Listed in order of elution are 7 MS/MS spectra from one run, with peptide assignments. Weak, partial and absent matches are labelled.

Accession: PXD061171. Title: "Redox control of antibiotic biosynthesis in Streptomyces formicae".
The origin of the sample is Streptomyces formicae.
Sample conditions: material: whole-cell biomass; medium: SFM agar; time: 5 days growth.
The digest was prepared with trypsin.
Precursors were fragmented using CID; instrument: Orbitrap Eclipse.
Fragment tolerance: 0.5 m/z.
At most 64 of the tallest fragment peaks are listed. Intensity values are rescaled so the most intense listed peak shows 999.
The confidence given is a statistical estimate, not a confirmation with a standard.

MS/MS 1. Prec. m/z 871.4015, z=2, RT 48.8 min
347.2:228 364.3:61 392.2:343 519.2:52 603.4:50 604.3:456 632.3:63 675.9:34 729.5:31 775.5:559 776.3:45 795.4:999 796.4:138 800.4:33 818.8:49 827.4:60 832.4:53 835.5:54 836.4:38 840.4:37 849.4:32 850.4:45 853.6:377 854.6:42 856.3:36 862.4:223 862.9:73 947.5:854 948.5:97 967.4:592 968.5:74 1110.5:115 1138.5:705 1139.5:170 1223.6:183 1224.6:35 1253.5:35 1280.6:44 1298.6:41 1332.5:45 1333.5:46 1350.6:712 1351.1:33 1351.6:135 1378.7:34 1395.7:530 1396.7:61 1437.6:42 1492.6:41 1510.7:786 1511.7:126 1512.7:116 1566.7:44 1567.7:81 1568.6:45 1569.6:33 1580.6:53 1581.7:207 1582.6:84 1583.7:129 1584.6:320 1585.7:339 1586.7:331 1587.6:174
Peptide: [TMTpro]-SPNGN[Deamidated]GDYLGDDGR
Assignment confidence: 0.65
Lower-ranked matches: [TMTpro]-SPN[Deamidated]GNGDYLGDDGR (confidence 0.35)
Species: Streptomyces formicae
Fragment annotation, assuming the first:
| m/z | ion |
|---|---|
| 795.4 | y7 |
| 947.5 | b7 |
| 1510.7 | b12 |
| 1350.6 | y13 |
| 967.4 | y9 |
| 775.5 | b5 |
| 1395.7 | b11 |
| 392.2 | b1 |
| 347.2 | y3 |
| 862.4 | p-H2O²⁺ |
| 1223.6 | b9 |
| 1139.5 | y11 |
| 796.4 | y7 13C |
| 1511.7 | b12 13C |
| 1110.5 | b8 |
| 948.5 | b7 13C |
| 1567.7 | b13 |
| 968.5 | y9 13C |
| 632.3 | y6 |
| 1396.7 | b11 13C |
| 364.3 | a1 |
| 832.4 | b6 |
| 519.2 | y5 |
| 603.4 | b3 |
| 1333.5 | y13-NH3 |
| 1332.5 | y13-H2O |
| 776.3 | b5 13C |
| 1568.6 | b13 13C |
| 1280.6 | b10 |
| 1492.6 | b12-H2O |
| 1224.6 | b9 13C |
| 1253.5 | y12 |
| 1378.7 | b11-NH3 |
| 675.9 | y13²⁺ |

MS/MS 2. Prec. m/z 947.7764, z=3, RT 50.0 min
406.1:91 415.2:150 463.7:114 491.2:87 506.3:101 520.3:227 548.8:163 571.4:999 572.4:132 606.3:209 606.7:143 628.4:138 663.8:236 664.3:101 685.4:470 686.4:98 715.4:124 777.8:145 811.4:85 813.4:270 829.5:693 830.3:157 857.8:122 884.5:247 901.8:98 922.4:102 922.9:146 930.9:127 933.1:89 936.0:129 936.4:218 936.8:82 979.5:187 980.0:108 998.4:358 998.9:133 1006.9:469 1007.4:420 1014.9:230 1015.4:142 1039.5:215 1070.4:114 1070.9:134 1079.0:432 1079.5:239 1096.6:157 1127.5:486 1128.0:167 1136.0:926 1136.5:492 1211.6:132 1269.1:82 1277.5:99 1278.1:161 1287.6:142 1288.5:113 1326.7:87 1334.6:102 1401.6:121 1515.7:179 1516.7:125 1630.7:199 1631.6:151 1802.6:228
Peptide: [TMTpro]-VSHSNPLGN[Deamidated]DNNC[Carbamidomethyl]ENAQNPGELR
Assignment confidence: 0.98
Bonds covered: 18 of 22 | Species: Streptomyces formicae | Residues the ladder does not order: V1-S2, P19-E21, L22-R23
Fragment annotation:
| m/z | ion |
|---|---|
| 571.4 | y5 |
| 1136.0 | b18²⁺ |
| 829.5 | b5 |
| 1127.5 | y10 |
| 685.4 | y6 |
| 1006.9 | y18²⁺ |
| 1079.0 | b17²⁺ |
| 998.4 | y9 |
| 813.4 | y7 |
| 884.5 | y8 |
| 663.8 | b10²⁺ |
| 1014.9 | b16²⁺ |
| 1802.6 | y16 |
| 520.3 | b7²⁺ |
| 1039.5 | b7 |
| 606.3 | b9²⁺ |
| 1630.7 | y14 |
| 979.5 | b15²⁺ |
| 1515.7 | y13 |
| 548.8 | b8²⁺ |
| 1096.6 | b8 |
| 1631.6 | y14 13C |
| 415.2 | b5²⁺ |
| 922.9 | b14²⁺ |
| 777.8 | b12²⁺ |
| 1287.6 | y11 |
| 628.4 | b3 |
| 572.4 | y5 13C |
| 1211.6 | b9 |
| 1516.7 | y13 13C |
| 715.4 | b4 |
| 857.8 | b13²⁺ |
| 1401.6 | y12 |
| 463.7 | b6²⁺ |
| 1070.4 | b17-NH3²⁺ or b17-H2O²⁺ |
| 1288.5 | y11 13C |
| 1277.5 | b21²⁺ |
| 901.8 | y16²⁺ |
| 686.4 | y6 13C |
| 491.2 | b2 |
| 1326.7 | b10 |
| 811.4 | b5-H2O |

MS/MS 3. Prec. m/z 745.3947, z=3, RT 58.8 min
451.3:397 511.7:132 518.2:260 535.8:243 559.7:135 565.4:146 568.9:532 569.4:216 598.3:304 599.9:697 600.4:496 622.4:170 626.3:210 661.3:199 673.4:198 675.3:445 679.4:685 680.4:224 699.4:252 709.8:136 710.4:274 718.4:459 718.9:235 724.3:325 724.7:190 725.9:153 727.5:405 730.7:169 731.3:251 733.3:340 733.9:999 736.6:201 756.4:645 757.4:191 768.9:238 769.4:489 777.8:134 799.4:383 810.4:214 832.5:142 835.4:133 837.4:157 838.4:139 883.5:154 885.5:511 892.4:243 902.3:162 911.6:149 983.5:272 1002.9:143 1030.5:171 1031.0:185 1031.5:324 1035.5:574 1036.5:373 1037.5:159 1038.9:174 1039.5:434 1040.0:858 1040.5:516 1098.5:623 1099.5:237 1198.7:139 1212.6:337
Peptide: [TMTpro]-HELDLAN[Deamidated]NHEGTFK[TMTpro]
Assignment confidence: 0.85
Lower-ranked matches: [TMTpro]-HELDLANN[Deamidated]HEGTFK[TMTpro] (confidence 0.15)
Bonds covered: 10 of 13 | Species: Streptomyces formicae | Residues the ladder does not order: H1-E2, L3-D4, L5-A6
Fragment annotation, assuming the first:
| m/z | ion |
|---|---|
| 756.4 | y4 |
| 1098.5 | b7 |
| 568.9 | y7²⁺ |
| 885.5 | y5 |
| 718.4 | y10²⁺ |
| 675.3 | b9²⁺ |
| 451.3 | y1 |
| 799.4 | b4 |
| 1212.6 | b8 |
| 598.3 | y2 |
| 983.5 | b6 |
| 699.4 | y3 |
| 892.4 | b13²⁺ |
| 768.9 | b11²⁺ |
| 1099.5 | b7 13C |
| 626.3 | y8²⁺ |
| 757.4 | y4 13C |
| 883.5 | b13-H2O²⁺ |
| 832.5 | y12²⁺ |
| 511.7 | y6²⁺ or y11-H2O³⁺ |

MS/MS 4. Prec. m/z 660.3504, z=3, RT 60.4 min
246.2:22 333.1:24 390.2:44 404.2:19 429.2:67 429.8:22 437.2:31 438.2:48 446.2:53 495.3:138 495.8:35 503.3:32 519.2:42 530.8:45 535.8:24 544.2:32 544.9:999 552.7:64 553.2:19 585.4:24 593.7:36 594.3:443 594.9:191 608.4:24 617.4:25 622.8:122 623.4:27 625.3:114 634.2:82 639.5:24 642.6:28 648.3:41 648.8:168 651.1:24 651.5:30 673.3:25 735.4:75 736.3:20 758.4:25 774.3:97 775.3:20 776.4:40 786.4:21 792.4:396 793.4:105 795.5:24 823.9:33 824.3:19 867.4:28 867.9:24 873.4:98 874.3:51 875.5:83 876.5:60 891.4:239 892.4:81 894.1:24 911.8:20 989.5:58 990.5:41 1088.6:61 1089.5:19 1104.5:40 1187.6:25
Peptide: [TMTpro]-VVN[Deamidated]GTVNVVGTDEGSAR
Assignment confidence: 0.98
Bonds covered: 13 of 16 | Species: Streptomyces formicae | Residues the ladder does not order: N3-T5, A16-R17
Fragment annotation:
| m/z | ion |
|---|---|
| 544.9 | b8²⁺ |
| 594.3 | b9²⁺ |
| 792.4 | y8 |
| 891.4 | y9 |
| 622.8 | b10²⁺ |
| 793.4 | y8 13C |
| 873.4 | y9-H2O |
| 774.3 | y8-H2O |
| 875.5 | b6 |
| 634.2 | y6 |
| 892.4 | y9 13C |
| 735.4 | y7 |
| 552.7 | y11²⁺ |
| 1088.6 | b8 |
| 876.5 | b6 13C |
| 989.5 | b7 |
| 446.2 | y9²⁺ |
| 390.2 | y4 |
| 519.2 | y5 |
| 1104.5 | y11 |
| 776.4 | b5 |
| 503.3 | b2 |
| 867.4 | b15²⁺ |
| 1187.6 | b9 |
| 758.4 | b5-H2O |
| 795.5 | b13²⁺ |
| 535.8 | b8-H2O²⁺ |
| 333.1 | y3 |
| 246.2 | y2 |
| 786.4 | b13-H2O²⁺ |
| 736.3 | y7 13C |
| 1089.5 | b8 13C |
| 404.2 | b1 |

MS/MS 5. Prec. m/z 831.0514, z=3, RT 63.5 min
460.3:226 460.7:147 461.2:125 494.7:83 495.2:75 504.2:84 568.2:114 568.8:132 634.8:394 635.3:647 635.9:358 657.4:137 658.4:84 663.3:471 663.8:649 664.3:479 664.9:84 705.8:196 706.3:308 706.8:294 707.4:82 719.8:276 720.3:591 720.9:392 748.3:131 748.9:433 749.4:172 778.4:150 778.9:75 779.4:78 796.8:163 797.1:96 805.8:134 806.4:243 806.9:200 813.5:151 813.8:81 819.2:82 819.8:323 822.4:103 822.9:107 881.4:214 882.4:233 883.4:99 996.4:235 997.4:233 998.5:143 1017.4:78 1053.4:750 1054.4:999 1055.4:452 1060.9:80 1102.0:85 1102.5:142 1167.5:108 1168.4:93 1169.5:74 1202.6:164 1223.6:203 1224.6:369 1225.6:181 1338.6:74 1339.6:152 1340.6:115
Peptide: [TMTpro]-NTHFDSFDGIGN[Deamidated]GSNYSTPR
Assignment confidence: 0.85
Bonds covered: 7 of 19 | Species: Streptomyces formicae | Residues the ladder does not order: N1-H3, F4-F7, G13-R20
Fragment annotation:
| m/z | ion |
|---|---|
| 1053.4 | y10 |
| 663.8 | b9²⁺ |
| 634.8 | b8²⁺ |
| 719.8 | b10²⁺ |
| 996.4 | y9 |
| 460.3 | y4 or b5²⁺ |
| 881.4 | y8 |
| 1223.6 | y12 |
| 657.4 | b3 |
| 805.8 | b12²⁺ |
| 748.3 | b11²⁺ |
| 1338.6 | y13 |

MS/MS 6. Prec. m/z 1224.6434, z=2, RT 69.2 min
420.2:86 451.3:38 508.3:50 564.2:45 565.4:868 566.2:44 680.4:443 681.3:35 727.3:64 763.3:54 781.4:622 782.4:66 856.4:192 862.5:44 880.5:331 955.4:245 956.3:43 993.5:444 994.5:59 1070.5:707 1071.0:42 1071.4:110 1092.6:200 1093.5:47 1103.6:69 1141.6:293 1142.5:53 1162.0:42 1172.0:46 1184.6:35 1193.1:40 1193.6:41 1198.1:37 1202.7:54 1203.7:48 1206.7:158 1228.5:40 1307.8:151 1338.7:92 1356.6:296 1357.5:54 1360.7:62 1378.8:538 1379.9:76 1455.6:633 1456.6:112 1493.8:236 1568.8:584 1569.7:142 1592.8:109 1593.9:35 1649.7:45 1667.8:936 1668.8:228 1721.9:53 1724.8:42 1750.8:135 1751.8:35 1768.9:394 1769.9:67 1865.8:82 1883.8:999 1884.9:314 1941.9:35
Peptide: [TMTpro]-DSGYEVDASQVLVTN[Deamidated]GGK[TMTpro]
Assignment confidence: 0.99
Bonds covered: 17 of 17 | Species: Streptomyces formicae | Residues the ladder does not order: none
Fragment annotation:
| m/z | ion |
|---|---|
| 1883.8 | b15 |
| 1667.8 | b13 |
| 565.4 | y3 |
| 1070.5 | b7 |
| 1455.6 | b11 |
| 781.4 | y5 |
| 1568.8 | b12 |
| 1378.8 | y11 |
| 993.5 | y7 |
| 680.4 | y4 |
| 1768.9 | b14 |
| 880.5 | y6 |
| 1356.6 | b10 |
| 1141.6 | b8 |
| 955.4 | b6 |
| 1493.8 | y12 |
| 1668.8 | b13 13C |
| 1092.6 | y8 |
| 856.4 | b5 |
| 1307.8 | y10 |
| 1569.7 | b12 13C |
| 1750.8 | b14-H2O |
| 1456.6 | b11 13C |
| 1592.8 | y13 |
| 1338.7 | b10-H2O |
| 420.2 | b1 |
| 1865.8 | b15-H2O |
| 1379.9 | y11 13C |
| 1769.9 | b14 13C |
| 782.4 | y5 13C |
| 727.3 | b4 |
| 1360.7 | y11-H2O |
| 994.5 | y7 13C |
| 1357.5 | b10 13C |
| 1202.7 | y9-H2O |
| 763.3 | y5-H2O |
| 1142.5 | b8 13C |
| 1721.9 | y14 |
| 508.3 | y2 |
| 1093.5 | y8 13C |
| 564.2 | b3 |
| 1649.7 | b13-H2O |
| 566.2 | y3 13C |
| 862.5 | y6-H2O |
| 956.3 | b6 13C |
| 1228.5 | b9 |
| 451.3 | y1 |
| 681.3 | y4 13C |
| 1941.9 | y16 |
| 1593.9 | y13 13C |

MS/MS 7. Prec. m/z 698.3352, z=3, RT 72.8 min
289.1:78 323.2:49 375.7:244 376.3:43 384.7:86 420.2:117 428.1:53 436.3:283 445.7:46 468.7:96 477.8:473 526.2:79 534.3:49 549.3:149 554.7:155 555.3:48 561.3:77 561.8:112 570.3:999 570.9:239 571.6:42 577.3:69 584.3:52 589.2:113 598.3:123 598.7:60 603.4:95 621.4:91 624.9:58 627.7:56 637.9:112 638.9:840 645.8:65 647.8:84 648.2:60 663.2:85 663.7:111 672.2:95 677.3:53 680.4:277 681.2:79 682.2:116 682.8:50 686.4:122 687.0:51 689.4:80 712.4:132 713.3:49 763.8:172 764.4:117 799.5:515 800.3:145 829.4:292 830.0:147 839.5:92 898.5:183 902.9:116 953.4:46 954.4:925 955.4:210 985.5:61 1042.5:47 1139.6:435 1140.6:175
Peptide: [TMTpro]-N[Deamidated]GGSM[Oxidation]ADPGSVSYLFNR
Assignment confidence: 0.80
Fragment annotation:
| m/z | ion |
|---|---|
| 570.3 | y10²⁺ |
| 954.4 | b7 |
| 638.9 | b11-H2O²⁺ |
| 799.5 | y6 |
| 477.8 | b7²⁺ |
| 1139.6 | y10 |
| 829.4 | b14²⁺ |
| 436.3 | y3 |
| 955.4 | b7 13C |
| 898.5 | y7 |
| 1140.6 | y10 13C |
| 763.8 | b13-H2O²⁺ |
| 554.7 | b9²⁺ |
| 549.3 | y4 |
| 800.3 | y6 13C |
| 712.4 | y5 |
| 598.3 | b10²⁺ |
| 420.2 | b1 |
| 902.9 | b15²⁺ |
| 663.7 | y12²⁺ |
| 603.4 | b4-H2O |
| 839.5 | b6 |
| 621.4 | b4 |
| 647.8 | b11²⁺ |
| 526.2 | b8²⁺ |
| 289.1 | y2 |
| 985.5 | y8 |
| 713.3 | y5 13C |
| 534.3 | b3 |
| 1042.5 | y9 |